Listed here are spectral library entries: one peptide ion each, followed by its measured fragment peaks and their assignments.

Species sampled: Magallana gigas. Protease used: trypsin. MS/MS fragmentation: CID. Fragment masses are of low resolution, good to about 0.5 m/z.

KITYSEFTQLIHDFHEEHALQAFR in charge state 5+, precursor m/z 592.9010
393.30[137] y3
462.55[999]
477.05[93]
494.43[97]
500.83[74] y12^3+
510.83[69]
521.36[401] y4
522.42[111] y4 isotope
524.08[239]
542.11[64]
546.51[187]
551.04[65] y9^2+
556.37[156]
560.89[362]
565.32[82]
575.42[133] b5-18 or b14^3+
578.61[85]
582.87[381]
584.37[728]
610.44[66]
611.20[88]
615.68[76]
621.68[281]
622.32[371]
633.45[83]
634.39[106] y5
638.76[64]
643.40[108]
655.71[81]
658.26[81]
658.92[531]
659.64[89]
664.46[236]
665.07[289]
676.42[111]
679.73[103]
680.98[321]
692.78[114]
698.41[904] y17^3+
704.51[101]
705.34[134] y6
709.40[381]
722.38[239] b6
723.45[70] b6 isotope
741.58[192]
747.51[899]
750.64[102] y12^2+
753.08[339] b18^3+
770.81[131]
771.61[89]
773.96[106]
774.73[99]
776.80[497]
780.37[134]
789.27[376] b13^2+
790.50[234]
813.22[84]
814.13[155]
819.53[434]
867.82[89]
869.47[69] b7
873.65[268]
874.26[212]
907.61[114]
Estimated confidence: 99%

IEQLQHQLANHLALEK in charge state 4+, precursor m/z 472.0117
215.09[78] a2
243.13[98] b2
244.19[10]
371.29[17]
401.49[11]
407.33[11]
425.50[72]
432.78[13]
438.47[33]
439.33[22]
439.99[12]
448.53[28] y8^2+
454.44[17]
456.62[17]
460.31[80] y4
461.35[22] y4 isotope
462.45[163]
463.44[143]
464.32[10]
494.15[13]
500.13[34]
501.27[14]
505.05[28] y9^2+
505.99[168] y13^3+
526.90[32]
535.78[16]
536.58[19]
537.19[122]
542.20[26]
542.88[999]
548.67[737] y14^3+
549.88[12]
560.34[28]
568.85[17]
569.62[10]
573.43[18]
574.50[19]
579.83[70]
580.49[41]
585.76[403]
591.70[395] y15^3+
595.10[16]
637.73[36]
642.88[10]
648.27[11]
657.12[56] b11^2+
692.95[17]
701.64[10]
740.30[24]
749.24[49]
757.95[19]
805.69[16]
Estimated confidence: 99%